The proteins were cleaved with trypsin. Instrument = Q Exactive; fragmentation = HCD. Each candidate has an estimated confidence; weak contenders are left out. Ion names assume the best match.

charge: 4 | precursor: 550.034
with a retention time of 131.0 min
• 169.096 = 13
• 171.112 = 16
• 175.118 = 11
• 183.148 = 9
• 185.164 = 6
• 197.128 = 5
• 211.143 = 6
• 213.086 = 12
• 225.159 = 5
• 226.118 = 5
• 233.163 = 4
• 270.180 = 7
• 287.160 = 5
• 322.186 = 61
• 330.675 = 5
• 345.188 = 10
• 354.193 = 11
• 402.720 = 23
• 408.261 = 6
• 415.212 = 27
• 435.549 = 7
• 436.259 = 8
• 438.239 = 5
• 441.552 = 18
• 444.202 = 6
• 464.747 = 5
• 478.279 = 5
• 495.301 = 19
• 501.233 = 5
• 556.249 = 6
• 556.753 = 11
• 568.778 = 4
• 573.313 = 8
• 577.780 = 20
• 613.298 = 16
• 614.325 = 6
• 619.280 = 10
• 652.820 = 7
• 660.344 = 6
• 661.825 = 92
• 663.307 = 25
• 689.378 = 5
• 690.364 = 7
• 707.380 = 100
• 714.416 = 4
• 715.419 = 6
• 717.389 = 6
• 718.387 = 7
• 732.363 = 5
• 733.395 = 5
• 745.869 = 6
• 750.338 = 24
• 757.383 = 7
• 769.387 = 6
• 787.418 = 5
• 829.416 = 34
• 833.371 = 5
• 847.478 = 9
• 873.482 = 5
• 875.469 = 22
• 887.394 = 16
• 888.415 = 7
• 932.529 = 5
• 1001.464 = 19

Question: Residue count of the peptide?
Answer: A total of 20 residues.

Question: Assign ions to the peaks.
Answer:
mz,ion
175.118,y1 +R
322.186,y2 +F
663.307,y5 +PED
750.338,y6 +S
887.394,y7 +H
444.202,y7++
577.780,y10++ +GPI
613.298,y11++ +A
661.825,y12++ +P
441.552,y12+++
745.869,y14++ +PA
495.301,b4
707.380,b6 +PD
354.193,b6++
402.720,b7++ +P
875.469,b8 +A
438.239,b8++
568.778,y10-H2O++
652.820,y12-H2O++
478.279,b4-NH3
345.188,b6-H2O++
847.478,a8
169.096,int. PA
183.148,int. PL-CO
211.143,int. PL
213.086,int. PD
226.118,int. PAG
573.313,int. PAGPIH

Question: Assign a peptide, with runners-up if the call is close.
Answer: QRPLPDPAPAGPIHSPEDFR, probability 99%